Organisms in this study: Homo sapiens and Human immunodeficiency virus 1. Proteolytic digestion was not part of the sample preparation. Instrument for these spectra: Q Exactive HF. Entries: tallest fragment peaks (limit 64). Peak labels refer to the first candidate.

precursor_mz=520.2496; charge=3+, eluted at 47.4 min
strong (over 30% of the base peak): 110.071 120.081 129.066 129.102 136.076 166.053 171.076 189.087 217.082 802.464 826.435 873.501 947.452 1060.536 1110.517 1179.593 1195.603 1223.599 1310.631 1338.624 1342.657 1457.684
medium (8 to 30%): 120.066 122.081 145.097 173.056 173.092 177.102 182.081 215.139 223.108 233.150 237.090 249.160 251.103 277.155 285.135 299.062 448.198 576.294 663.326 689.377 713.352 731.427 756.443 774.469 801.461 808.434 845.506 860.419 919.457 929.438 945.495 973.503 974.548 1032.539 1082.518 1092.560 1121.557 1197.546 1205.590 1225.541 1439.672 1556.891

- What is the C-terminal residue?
  T, that is, threonine.

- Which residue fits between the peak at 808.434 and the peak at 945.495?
  Gap 137.061: histidine (H), residue mass 137.059.

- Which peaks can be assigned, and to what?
  120.066 [y1 +T], 233.150 [y2 +L], 808.434 [y6], 945.495 [y7 +H], 1092.560 [y8 +F], 1179.593 [y9 +S], 1342.657 [y10 +Y], 1457.684 [y11 +D], 217.082 [b2 +TD], 1439.672 [b11], 215.139 [y2-H2O], 189.087 [a2], 448.198 [int FHY], 576.294 [int KFHY], 110.071 [imm H], 120.081 [imm F], 136.076 [imm Y]

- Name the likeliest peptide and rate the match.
    TDYSFHKFHYLT	0.99

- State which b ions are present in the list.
  b2 and b11.

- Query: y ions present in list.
  y1, y2, y6, y7, y8, y9, y10 and y11.

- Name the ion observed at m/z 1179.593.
  The ion y9 accounts for m/z 1179.593: the last 9 residues (SFHKFHYLT), charge 1+.

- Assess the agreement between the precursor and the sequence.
  The calculated value is m/z 520.2490, and the resulting error is +1.1 ppm.